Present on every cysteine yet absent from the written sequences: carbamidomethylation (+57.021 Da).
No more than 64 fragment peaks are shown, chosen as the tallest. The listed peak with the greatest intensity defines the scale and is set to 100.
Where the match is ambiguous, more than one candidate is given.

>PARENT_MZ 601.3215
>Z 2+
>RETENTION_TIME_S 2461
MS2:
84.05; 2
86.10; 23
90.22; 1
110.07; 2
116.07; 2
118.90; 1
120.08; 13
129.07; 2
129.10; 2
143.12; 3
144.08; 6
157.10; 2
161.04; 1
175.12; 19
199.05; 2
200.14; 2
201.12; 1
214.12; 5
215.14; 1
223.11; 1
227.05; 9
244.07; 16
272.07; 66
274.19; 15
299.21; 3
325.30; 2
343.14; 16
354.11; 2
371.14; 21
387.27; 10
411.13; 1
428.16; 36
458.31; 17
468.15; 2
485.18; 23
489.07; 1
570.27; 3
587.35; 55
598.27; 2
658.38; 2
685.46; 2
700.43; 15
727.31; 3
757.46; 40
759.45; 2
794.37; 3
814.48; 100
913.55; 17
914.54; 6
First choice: CQVGGIEALVR, 0.95
Formula: C50H88N16O16S
Precursor error: -0.0 ppm
Share of listed intensity explained: 81%
Cleavages seen: 9 of 10
From protein: Catenin beta-1 (CTNNB1, P35222)
Protein positions: 439-449
Neutral mass: 1200.628 Da
Fragment ions: y1 at 175.12; y2 at 274.19; y3 at 387.27; y4 at 458.31; y5 at 587.35; y6 at 700.43; y7 at 757.46; y8 at 814.48; y9 at 913.55; b2-17 at 272.07; b3-17 at 371.14; b4-17 at 428.16; b5-17 at 485.18; b6-17 at 598.27; b7-17 at 727.31; int VG-28 at 129.10; int VG at 157.10; int VGG at 214.12; Imm-E-18 at 84.05; Imm-L/I at 86.10

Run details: The sample is from Homo sapiens. The spectra were recorded with HCD fragmentation.